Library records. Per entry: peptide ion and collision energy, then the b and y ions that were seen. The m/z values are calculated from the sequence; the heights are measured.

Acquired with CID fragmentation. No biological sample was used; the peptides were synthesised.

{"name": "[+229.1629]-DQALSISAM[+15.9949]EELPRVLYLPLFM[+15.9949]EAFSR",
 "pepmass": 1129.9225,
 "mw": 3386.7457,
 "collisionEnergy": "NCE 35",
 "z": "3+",
 "peakList": [[984.5424,100,"y16²⁺"],[1049.0637,100,"y17²⁺"],[1081.5719,100,"b17²⁺"],[1366.1953,50,"y23²⁺"],[1420.6827,50,"b11"],[1490.2740,50,"b24²⁺"],[1522.2852,50,"y26²⁺"]]}

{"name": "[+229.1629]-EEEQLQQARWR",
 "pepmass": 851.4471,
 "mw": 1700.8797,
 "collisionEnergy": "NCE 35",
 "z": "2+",
 "peakList": [[358.7012,4,"y5²⁺"],[359.2128,14,"b1"],[361.1983,14,"y2"],[488.2554,31,"b2"],[517.2994,8,"y3"],[543.3018,8,"y8²⁺"],[588.3365,6,"y4"],[607.8231,31,"y9²⁺"],[617.2980,45,"b3"],[671.3516,24,"b9²⁺"],[672.3444,100,"y10²⁺"],[716.3951,8,"y5"],[745.3566,22,"b4"],[764.3913,39,"b10²⁺"],[844.4537,8,"y6"],[858.4406,10,"b5"],[957.5377,6,"y7"],[986.4992,14,"b6"],[1085.5963,29,"y8"],[1114.5577,10,"b7"],[1185.5948,8,"b8"],[1214.6389,25,"y9"],[1341.6960,16,"b9"],[1343.6815,8,"y10"],[1527.7753,24,"b10"]]}

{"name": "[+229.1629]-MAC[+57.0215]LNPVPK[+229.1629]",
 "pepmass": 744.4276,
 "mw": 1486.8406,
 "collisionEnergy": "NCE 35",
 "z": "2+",
 "peakList": [[361.2107,7,"b1"],[376.2757,6,"y1"],[432.2478,6,"b2"],[473.3285,100,"y2"],[564.3259,3,"y8²⁺"],[572.3969,3,"y3"],[592.2784,15,"b3"],[669.4497,32,"y4"],[705.3625,16,"b4"],[783.4926,9,"y5"],[819.4055,55,"b5"],[896.5767,4,"y6"],[916.4582,11,"b6"],[1015.5266,49,"b7"],[1056.6073,5,"y7"],[1127.6444,6,"y8"]]}

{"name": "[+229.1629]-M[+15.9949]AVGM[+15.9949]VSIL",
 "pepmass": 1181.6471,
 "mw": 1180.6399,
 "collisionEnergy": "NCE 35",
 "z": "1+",
 "peakList": [[377.2056,5,"b1"],[448.2427,7,"b2"],[547.3112,24,"b3"],[604.3326,8,"b4"],[734.4117,1,"y7"],[751.3680,20,"b5"],[805.4488,4,"y8"],[850.4364,45,"b6"],[937.4684,39,"b7"],[1050.5525,100,"b8"]]}

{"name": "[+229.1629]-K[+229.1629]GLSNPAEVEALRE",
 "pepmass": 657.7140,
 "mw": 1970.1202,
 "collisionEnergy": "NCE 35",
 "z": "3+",
 "peakList": [[244.6450,1,"y4²⁺"],[294.2177,2,"b1²⁺"],[304.1616,1,"y2"],[309.1663,4,"y5²⁺"],[322.7284,6,"b2²⁺"],[358.7005,1,"y6²⁺"],[379.2704,16,"b3²⁺"],[417.2456,2,"y3"],[422.7865,16,"b4²⁺"],[423.2218,7,"y7²⁺"],[479.8079,69,"b5²⁺"],[488.2827,34,"y4"],[507.2667,4,"y9²⁺"],[528.3343,19,"b6²⁺"],[563.8528,27,"b7²⁺"],[564.2882,19,"y10²⁺"],[587.4281,8,"b1"],[617.3253,17,"y5"],[628.3741,100,"b8²⁺"],[644.4496,4,"b2"],[677.9084,18,"b9²⁺"],[716.3937,34,"y6"],[742.4297,60,"b10²⁺"],[757.5336,4,"b3"],[777.9482,35,"b11²⁺"],[834.4902,7,"b12²⁺"],[844.5657,7,"b4"],[845.4363,29,"y7"],[912.5408,2,"b13²⁺"],[916.4734,12,"y8"],[958.6086,19,"b5"],[1013.5262,41,"y9"],[1127.5691,6,"y10"],[1214.6012,6,"y11"],[1327.6852,1,"y12"],[1384.7067,2,"y13"]]}

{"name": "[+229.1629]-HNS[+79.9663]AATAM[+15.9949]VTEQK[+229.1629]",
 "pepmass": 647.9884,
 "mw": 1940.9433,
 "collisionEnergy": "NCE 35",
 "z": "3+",
 "peakList": [[317.1921,3,"y3²⁺"],[324.6389,2,"b3²⁺"],[360.1574,2,"b4²⁺"],[367.2291,5,"b1"],[376.2757,41,"y1"],[395.6760,4,"b5²⁺"],[417.2502,4,"y5²⁺"],[446.1998,4,"b6²⁺"],[481.7184,21,"b7²⁺"],[490.7679,16,"y6²⁺"],[504.3343,62,"y2"],[526.2864,10,"y7²⁺"],[555.2360,100,"b8²⁺"],[576.8102,18,"y8²⁺"],[604.7703,78,"b9²⁺"],[612.3288,12,"y9²⁺"],[633.3769,51,"y3"],[655.2941,2,"b10²⁺"],[719.8154,59,"b11²⁺"],[731.3466,2,"y11²⁺"],[734.4246,74,"y4"],[783.8447,54,"b12²⁺"],[788.3680,1,"y12²⁺"],[790.3446,15,"b5"],[833.4930,21,"y5"],[891.3923,3,"b6"],[962.4294,7,"b7"],[980.5284,8,"y6"],[1051.5656,2,"y7"],[1109.4648,4,"b8"],[1152.6132,1,"y8"],[1208.5332,2,"b9"]]}

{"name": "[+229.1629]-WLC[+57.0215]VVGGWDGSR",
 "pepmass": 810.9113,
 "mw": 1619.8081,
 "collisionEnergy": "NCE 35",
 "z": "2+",
 "peakList": [[319.1725,61,"y3"],[339.1537,1,"y6²⁺"],[416.2495,34,"b1"],[417.1987,8,"y8²⁺"],[434.1994,7,"y4"],[466.7329,1,"y9²⁺"],[529.3336,25,"b2"],[546.7482,20,"y10²⁺"],[603.2902,4,"y11²⁺"],[620.2787,7,"y5"],[677.3002,11,"y6"],[689.3643,33,"b3"],[734.3217,30,"y7"],[788.4327,67,"b4"],[833.3900,27,"y8"],[887.5010,55,"b5"],[932.4584,27,"y9"],[944.5225,16,"b6"],[1001.5440,19,"b7"],[1092.4891,44,"y10"],[1187.6233,11,"b8"],[1205.5731,41,"y11"],[1302.6503,100,"b9"],[1359.6718,4,"b10"],[1446.7037,13,"b11"]]}

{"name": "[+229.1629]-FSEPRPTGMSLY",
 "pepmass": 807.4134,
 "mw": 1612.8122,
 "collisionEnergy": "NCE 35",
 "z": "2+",
 "peakList": [[377.2386,8,"b1"],[464.2707,8,"b2"],[513.2377,2,"y4"],[522.7874,1,"b7²⁺"],[551.2982,1,"b8²⁺"],[593.3132,72,"b3"],[616.8184,3,"b9²⁺"],[660.3344,16,"b10²⁺"],[690.3660,1,"b4"],[716.8765,25,"b11²⁺"],[768.3597,5,"y7"],[846.4671,6,"b5"],[1021.5135,100,"y9"],[1150.5562,2,"y10"],[1232.6295,1,"b9"],[1237.5881,10,"y11"],[1319.6615,2,"b10"]]}

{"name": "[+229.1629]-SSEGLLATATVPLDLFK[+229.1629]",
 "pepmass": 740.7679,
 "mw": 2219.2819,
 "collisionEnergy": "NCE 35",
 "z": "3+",
 "peakList": [[376.2757,15,"y1"],[481.2996,15,"y6²⁺"],[523.3442,15,"y2"],[530.8339,3,"y7²⁺"],[581.3577,8,"y8²⁺"],[636.4282,3,"y3"],[667.4001,3,"y10²⁺"],[703.3824,5,"b5"],[751.4551,5,"y4"],[816.0027,3,"y13²⁺"],[816.4664,3,"b6"],[887.5035,5,"b7"],[961.5920,100,"y6"],[1060.6604,3,"y7"],[1161.7081,5,"y8"],[1259.7045,10,"b11"]]}

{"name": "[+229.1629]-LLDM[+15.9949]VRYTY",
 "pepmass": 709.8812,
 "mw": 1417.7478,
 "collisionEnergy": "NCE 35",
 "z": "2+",
 "peakList": [[283.1288,2,"y2"],[343.2543,11,"b1"],[446.1922,1,"y3"],[456.3383,17,"b2"],[487.2887,15,"b6²⁺"],[538.7577,2,"y8²⁺"],[568.8204,5,"b7²⁺"],[571.3653,100,"b3"],[602.2933,5,"y4"],[619.3442,27,"b8²⁺"],[701.3617,5,"y5"],[718.4007,5,"b4"],[817.4691,5,"b5"],[848.3971,55,"y6"],[963.4241,7,"y7"],[1076.5081,12,"y8"]]}

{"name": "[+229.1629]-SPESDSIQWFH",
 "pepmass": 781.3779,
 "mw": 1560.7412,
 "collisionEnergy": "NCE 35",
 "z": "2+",
 "peakList": [[303.1452,24,"y2"],[317.2022,10,"b1"],[365.6872,1,"y5²⁺"],[414.2550,2,"b2"],[489.2245,21,"y3"],[543.2976,17,"b3"],[574.7540,2,"y9²⁺"],[617.2831,14,"y4"],[623.2804,14,"y10²⁺"],[630.3297,47,"b4"],[730.3671,10,"y5"],[745.3566,65,"b5"],[817.3992,27,"y6"],[832.3886,21,"b6"],[932.4261,2,"y7"],[945.4727,37,"b7"],[1019.4581,4,"y8"],[1073.5312,99,"b8"],[1245.5535,16,"y10"],[1259.6106,46,"b9"],[1406.6790,100,"b10"]]}

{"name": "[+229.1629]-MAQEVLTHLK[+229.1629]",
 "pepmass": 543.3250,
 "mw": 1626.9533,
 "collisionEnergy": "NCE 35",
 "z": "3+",
 "peakList": [[245.1835,3,"y2²⁺"],[313.7130,44,"y3²⁺"],[361.2107,4,"b1"],[364.2368,24,"y4²⁺"],[376.2757,84,"y1"],[420.7789,15,"y5²⁺"],[432.2478,6,"b2"],[470.3131,32,"y6²⁺"],[489.3598,100,"y2"],[560.3064,8,"b3"],[570.3077,44,"b8²⁺"],[598.8636,4,"y8²⁺"],[626.4187,77,"y3"],[634.3822,3,"y9²⁺"],[689.3490,59,"b4"],[727.4664,38,"y4"],[788.4174,46,"b5"],[840.5505,9,"y5"],[901.5015,28,"b6"],[939.6189,1,"y6"],[1002.5491,32,"b7"]]}

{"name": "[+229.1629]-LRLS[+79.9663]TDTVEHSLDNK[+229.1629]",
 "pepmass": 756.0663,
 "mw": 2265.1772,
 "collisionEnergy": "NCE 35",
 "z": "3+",
 "peakList": [[250.1813,1,"b2²⁺"],[343.2543,14,"b1"],[359.7185,4,"y4²⁺"],[376.2757,46,"y1"],[390.2225,1,"b4²⁺"],[403.2345,3,"y5²⁺"],[440.7464,3,"b5²⁺"],[471.7639,52,"y6²⁺"],[490.3187,100,"y2"],[498.2599,16,"b6²⁺"],[499.3554,14,"b2"],[536.2852,16,"y7²⁺"],[548.7837,17,"b7²⁺"],[585.8195,9,"y8²⁺"],[598.3179,9,"b8²⁺"],[605.3456,69,"y3"],[612.4395,9,"b3"],[636.3433,37,"y9²⁺"],[662.8392,95,"b9²⁺"],[693.8568,29,"y10²⁺"],[731.3687,46,"b10²⁺"],[744.3806,34,"y11²⁺"],[774.8846,10,"b11²⁺"],[779.4378,4,"b4"],[805.4617,83,"y5"],[827.8798,7,"y12²⁺"],[831.4267,24,"b12²⁺"],[880.4855,13,"b5"],[884.4218,5,"y13²⁺"],[888.9402,66,"b13²⁺"],[942.5206,36,"y6"],[945.9616,10,"b14²⁺"],[962.4724,8,"y14²⁺"],[995.5125,25,"b6"],[1071.5632,16,"y7"],[1096.5601,8,"b7"],[1170.6316,5,"y8"],[1195.6285,3,"b8"],[1271.6793,10,"y9"],[1324.6711,11,"b9"]]}